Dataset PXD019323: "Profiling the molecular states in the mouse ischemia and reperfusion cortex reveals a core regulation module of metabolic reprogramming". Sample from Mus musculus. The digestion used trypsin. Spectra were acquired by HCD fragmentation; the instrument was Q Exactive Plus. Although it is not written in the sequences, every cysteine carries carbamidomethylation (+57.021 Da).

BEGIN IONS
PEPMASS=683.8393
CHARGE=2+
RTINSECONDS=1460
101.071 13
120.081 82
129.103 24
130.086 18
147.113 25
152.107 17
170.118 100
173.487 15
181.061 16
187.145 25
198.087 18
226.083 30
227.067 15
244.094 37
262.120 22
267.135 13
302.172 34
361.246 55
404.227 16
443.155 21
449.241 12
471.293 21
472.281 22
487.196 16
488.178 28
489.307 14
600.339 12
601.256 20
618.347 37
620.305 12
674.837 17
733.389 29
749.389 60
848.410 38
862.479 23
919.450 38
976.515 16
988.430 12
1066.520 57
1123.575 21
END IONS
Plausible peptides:
- QDFNLMEQK(+86.04)K 90%
Modifications: hydroxyisobutyrylation on K9
Elemental formula: C59H95N15O20S
Mass error: +3.1 ppm
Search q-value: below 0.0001
Protein match: Beta-adducin (Add2, Q9QYB8)
Taxon: Mus musculus
Observed mass: 1365.664 Da
Order not shown by the fragments: Q1-D2
Annotated peaks:
120.081  imm. F
749.389  y5
361.246  y2
244.094  b2
618.347  y4
226.083  b2-H2O
488.178  b4-NH3
147.113  y1
129.103  y1-H2O
862.479  y6
472.281  y3-NH3
262.120  internal FN
471.293  y3-H2O
1123.575  y8
130.086  y1-NH3
674.837  precursor-H2O^2
976.515  y7
487.196  b4-H2O
227.067  b2-NH3
489.307  y3
101.071  a1
600.339  y4-H2O
988.430  b8-H2O